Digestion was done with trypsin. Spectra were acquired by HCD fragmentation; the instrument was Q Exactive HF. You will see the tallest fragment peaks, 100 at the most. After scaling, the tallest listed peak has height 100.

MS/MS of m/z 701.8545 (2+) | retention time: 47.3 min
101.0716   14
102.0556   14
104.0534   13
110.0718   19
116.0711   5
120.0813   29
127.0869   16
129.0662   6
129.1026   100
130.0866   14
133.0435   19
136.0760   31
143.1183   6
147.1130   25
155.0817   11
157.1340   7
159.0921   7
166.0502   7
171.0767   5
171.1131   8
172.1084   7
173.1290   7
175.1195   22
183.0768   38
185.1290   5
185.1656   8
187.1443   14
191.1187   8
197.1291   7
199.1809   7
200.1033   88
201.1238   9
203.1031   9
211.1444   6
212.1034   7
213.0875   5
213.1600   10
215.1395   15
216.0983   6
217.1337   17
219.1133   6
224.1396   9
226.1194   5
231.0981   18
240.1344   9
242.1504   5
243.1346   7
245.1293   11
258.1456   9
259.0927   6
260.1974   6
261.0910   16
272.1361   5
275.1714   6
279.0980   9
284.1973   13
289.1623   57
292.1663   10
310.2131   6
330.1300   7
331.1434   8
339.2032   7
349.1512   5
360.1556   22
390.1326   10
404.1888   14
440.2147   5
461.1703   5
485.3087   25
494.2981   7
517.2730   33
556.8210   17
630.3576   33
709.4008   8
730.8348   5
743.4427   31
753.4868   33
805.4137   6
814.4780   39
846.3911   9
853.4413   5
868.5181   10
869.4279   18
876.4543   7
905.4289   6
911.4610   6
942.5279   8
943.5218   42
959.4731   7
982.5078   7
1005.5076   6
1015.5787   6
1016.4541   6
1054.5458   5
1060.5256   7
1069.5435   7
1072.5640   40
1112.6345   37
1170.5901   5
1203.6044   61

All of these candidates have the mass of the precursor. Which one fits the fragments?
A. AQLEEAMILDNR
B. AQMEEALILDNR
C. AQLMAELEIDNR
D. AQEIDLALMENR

Candidate B. Matches (b and y ions) = 7 for A, 12 for B, 7 for C and 4 for D.

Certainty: near certain, 99%
Ions assigned:
y1 175.1195
y2 289.1623
y3 404.1888
y4 517.2730
y5 630.3576
y6 743.4427
y7 814.4780
y8 943.5218
y9 1072.5640
y10 1203.6044
b2 200.1033
b3 331.1434
y2-NH3 272.1361
y9-H2O 1054.5458
b2-NH3 183.0768
a2 172.1084
int EEA 330.1300
int MEE 390.1326
int MEEA 461.1703
immonium Q 101.0716
immonium E 102.0556
immonium M 104.0534